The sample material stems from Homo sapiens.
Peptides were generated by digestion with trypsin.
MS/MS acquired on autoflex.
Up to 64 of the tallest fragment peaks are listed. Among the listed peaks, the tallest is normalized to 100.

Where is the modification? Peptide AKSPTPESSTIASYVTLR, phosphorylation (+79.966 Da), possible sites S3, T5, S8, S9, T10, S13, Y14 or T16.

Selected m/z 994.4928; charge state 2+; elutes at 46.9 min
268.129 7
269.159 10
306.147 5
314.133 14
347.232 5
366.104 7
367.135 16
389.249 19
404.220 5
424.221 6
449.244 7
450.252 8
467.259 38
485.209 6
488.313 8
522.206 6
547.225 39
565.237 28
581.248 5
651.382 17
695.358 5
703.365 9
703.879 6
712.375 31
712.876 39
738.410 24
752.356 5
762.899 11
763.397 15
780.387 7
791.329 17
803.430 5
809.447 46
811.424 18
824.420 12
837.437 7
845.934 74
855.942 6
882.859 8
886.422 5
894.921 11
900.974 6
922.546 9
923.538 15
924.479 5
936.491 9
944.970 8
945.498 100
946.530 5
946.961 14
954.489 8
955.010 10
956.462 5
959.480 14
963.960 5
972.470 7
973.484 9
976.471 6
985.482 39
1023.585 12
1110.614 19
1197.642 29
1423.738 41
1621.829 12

What is seen for b3 at 367.135, y15^2 at 811.424 and y15 at 1621.829 fits S3 and does not fit T5. Agreement with y13^2 at 712.375, y11 at 1197.642 and y13 at 1423.738 is found for S3 but not for S8. Placement on S3 fits y13^2 at 712.375, y11 at 1197.642 and y13 at 1423.738; placement on S9 does not. S3 is the modified position, so the peptide reads AKS[+79.9663]PTPESSTIASYVTLR.

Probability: 99%
Fragment annotation:
269.159 → b3-98
314.133 → int(PES)
366.104 → int(S[+79.9663]PT)
367.135 → b3
389.249 → y3
467.259 → b5-98
488.313 → y4
547.225 → b5-18
565.237 → b5
651.382 → y5
703.365 → y13-18^2
712.375 → y13^2
712.876 → y13^2+i
738.410 → y6
762.899 → y14^2
763.397 → y14^2+i
780.387 → b8-98
791.329 → b7
809.447 → y7
811.424 → y15^2
845.934 → y16-98^2
886.422 → y16-17^2
894.921 → y16^2
922.546 → y8
945.498 → p-98^2
985.482 → p-18^2
1023.585 → y9
1110.614 → y10
1197.642 → y11
1423.738 → y13
1621.829 → y15